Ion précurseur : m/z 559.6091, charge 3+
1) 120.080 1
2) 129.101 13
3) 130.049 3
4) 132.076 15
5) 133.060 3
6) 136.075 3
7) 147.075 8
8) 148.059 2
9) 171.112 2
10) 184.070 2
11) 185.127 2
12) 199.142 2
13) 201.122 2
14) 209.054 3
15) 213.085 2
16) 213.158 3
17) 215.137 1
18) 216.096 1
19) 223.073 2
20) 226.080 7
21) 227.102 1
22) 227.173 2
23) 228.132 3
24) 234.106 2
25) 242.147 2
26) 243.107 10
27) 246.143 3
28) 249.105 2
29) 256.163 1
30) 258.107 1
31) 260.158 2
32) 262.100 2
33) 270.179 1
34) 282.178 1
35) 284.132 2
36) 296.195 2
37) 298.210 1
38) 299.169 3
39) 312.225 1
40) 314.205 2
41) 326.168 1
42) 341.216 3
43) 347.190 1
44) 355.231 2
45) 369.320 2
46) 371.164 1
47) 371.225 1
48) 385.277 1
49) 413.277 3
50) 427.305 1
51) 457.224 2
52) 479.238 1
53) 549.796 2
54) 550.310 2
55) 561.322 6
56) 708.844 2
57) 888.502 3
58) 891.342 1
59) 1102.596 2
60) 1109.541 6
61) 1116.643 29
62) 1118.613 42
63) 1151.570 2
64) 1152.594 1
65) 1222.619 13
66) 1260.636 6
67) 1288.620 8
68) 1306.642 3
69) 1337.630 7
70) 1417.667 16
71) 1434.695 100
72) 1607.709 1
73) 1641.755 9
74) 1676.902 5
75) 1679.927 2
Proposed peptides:
#1 NQPDLANIREQNHQ: 99%
PTMs: none
Formula: C68H109N25O25
Calculated monoisotopic mass: 1675.8026 Da
Precursor error: +1.7 ppm
Bonds covered: 6 of 13
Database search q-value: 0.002
Neutral mass: 1675.805 Da
Residues whose order the peaks leave open: N1-Q2, P3-D4, A6-E10, Q11-N12
Ions assigned:
130.049 y(1)-NH3
147.075 y(1)
185.127 internal LA
213.085 internal PD
226.080 b(2)-NH3
228.132 internal NI
243.107 b(2)
258.107 internal EQ
284.132 y(2)
299.169 internal LAN
326.168 internal PDL
708.844 y(12)-H2O²⁺
1109.541 y(9)
1151.570 b(10)
1222.619 y(10)
1417.667 y(12)-NH3
1434.695 y(12)

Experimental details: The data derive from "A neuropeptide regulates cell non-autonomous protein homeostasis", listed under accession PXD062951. Sample species: Caenorhabditis elegans. The study asks how activating the endoplasmic reticulum unfolded protein response in glia signals to peripheral tissues in C. elegans, and which neuropeptides are involved. Endogenous neuropeptides were profiled in day 2 adult worms from different strains, with ten replicates per strain, alongside genetic screens that pointed to FLP-17. Conditions of this sample: material: whole worms (adult hermaphrodites); time: day 2 of adulthood; medium: liquid culture with E. coli OP50; extract: methanol/water/acetic acid peptide extract, delipidated, size-excluded, C18 desalted. Data were acquired on peptides that had not been treated with a protease. MS instrument: Q Exactive.